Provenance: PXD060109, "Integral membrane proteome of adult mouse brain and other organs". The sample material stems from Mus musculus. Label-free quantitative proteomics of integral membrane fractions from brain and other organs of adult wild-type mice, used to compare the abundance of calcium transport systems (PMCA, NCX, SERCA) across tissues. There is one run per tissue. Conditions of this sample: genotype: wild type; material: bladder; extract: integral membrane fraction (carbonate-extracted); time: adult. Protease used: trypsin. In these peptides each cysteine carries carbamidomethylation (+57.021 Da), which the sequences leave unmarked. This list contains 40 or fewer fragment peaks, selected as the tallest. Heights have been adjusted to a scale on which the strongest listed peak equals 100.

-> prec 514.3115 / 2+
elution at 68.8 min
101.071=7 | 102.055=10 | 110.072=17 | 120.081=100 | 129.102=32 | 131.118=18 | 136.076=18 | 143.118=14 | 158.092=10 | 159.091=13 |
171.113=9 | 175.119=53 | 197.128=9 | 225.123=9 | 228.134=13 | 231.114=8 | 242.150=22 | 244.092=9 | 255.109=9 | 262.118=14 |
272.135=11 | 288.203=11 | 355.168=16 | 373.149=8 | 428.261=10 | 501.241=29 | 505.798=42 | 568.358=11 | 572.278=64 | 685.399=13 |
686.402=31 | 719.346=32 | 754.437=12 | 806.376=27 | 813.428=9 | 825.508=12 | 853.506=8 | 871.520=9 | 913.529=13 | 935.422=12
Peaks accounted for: 175.119 [y1], 871.520 [y7], 568.358 [b5], 754.437 [b6], 853.506 [b7], 158.092 [y1-NH3], 825.508 [a7], 505.798 [p-NH3 2+], 101.071 [imm. Q], 159.091 [imm. W]
Best match: RGQILWVR (prob. 99%)
Modified residues: none; Elemental formula: C47H78N16O10; Share of listed intensity explained: 23%; Bonds covered: 4 of 7; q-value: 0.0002; Protein match: Plasma membrane calcium-transporting ATPase 4 (Atp2b4, Q6Q477); Taxon: Mus musculus; Precursor neutral mass: 1026.608 Da; Residues whose order the peaks leave open: G2-L5